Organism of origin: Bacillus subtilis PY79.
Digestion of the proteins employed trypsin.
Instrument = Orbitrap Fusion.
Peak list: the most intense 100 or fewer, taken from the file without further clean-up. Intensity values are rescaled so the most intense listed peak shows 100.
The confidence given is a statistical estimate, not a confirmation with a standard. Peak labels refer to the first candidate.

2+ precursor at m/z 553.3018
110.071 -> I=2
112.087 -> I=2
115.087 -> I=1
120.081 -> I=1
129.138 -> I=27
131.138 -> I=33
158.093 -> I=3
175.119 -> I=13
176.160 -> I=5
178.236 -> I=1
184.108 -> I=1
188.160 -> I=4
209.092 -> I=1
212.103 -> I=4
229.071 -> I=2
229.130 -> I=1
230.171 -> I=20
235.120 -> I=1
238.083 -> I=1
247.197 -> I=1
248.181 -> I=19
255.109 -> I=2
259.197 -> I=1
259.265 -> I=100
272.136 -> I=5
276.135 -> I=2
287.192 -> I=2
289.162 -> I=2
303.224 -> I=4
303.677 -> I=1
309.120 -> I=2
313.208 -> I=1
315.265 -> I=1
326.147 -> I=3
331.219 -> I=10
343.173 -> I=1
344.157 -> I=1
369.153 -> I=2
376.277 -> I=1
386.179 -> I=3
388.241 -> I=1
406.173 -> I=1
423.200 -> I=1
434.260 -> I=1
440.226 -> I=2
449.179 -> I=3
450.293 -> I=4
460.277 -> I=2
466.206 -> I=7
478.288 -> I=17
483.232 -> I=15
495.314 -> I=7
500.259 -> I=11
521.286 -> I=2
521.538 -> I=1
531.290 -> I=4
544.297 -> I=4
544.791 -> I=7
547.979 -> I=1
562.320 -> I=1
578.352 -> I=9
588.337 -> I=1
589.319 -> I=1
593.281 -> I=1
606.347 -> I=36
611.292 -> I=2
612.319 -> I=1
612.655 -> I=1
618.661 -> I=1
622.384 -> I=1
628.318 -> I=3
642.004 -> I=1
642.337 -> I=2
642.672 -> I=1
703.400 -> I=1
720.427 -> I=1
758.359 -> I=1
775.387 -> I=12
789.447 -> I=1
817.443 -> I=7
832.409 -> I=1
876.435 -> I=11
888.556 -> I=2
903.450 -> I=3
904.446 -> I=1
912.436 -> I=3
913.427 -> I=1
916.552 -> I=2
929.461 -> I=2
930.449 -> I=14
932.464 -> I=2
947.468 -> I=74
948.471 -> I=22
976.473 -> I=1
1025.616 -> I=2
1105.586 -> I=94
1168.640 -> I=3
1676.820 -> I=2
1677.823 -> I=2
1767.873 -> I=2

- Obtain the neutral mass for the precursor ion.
  1104.589 Da. Working: subtract the proton mass 1.00728 from the m/z, then multiply by 2.

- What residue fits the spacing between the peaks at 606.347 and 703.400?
  The observed gap, 97.053, agrees with the residue mass of proline (P), 97.053.

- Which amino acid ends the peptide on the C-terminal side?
  The residue is arginine (R).

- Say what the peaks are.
  112.09 [R-NH3 immonium] | 120.08 [F immonium] | 129.14 [reporter ion] | 131.14 [reporter ion] | 158.09 [y1-NH3] | 175.12 [y1] | 230.17 [tag ion] | 272.14 [y2-NH3] | 289.16 [y2] | 303.22 [a1] | 326.15 [PNN internal] | 331.22 [b1] | 386.18 [y3-NH3] | 450.29 [a2] | 460.28 [b2-H2O] | 478.29 [b2] | 483.23 [y4-NH3] | 500.26 [y4] | 544.30 [p-H2O^2] | 544.79 [p-NH3^2] | 578.35 [a3] | 588.34 [b3-H2O] | 589.32 [b3-NH3] | 606.35 [b3] | 611.29 [y5-NH3] | 628.32 [y5] | 703.40 [b4] | 758.36 [y6-NH3] | 775.39 [y6] | 789.45 [a5] | 817.44 [b5]

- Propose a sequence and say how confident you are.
  (+229.16)-TFQPNNR
Probability: 0.99